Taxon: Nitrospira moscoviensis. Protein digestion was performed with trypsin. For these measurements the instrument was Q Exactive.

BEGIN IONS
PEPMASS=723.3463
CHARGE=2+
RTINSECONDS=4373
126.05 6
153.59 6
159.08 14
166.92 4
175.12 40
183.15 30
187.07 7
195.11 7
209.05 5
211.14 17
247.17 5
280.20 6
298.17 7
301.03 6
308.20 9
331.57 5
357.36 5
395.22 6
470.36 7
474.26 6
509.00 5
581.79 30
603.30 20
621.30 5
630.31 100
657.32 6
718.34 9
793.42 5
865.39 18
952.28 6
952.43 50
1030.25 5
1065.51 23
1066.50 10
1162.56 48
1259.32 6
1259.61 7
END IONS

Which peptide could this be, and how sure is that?
DAPPLSFDEALDR, near certain

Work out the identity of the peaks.
y11++ 630.31, y8 952.43, y10 1162.56, y1 175.12, y10++ 581.79, internal-PL-CO 183.15, y9 1065.51, y5 603.30, y7 865.39, internal-PL 211.14, a2 159.08, y6 718.34, internal-PPL 308.20, internal-PLS 298.17, internal-PP 195.11, y11 1259.61, b2 187.07, y4 474.26, y12-NH3++ 657.32, y11-H2O++ 621.30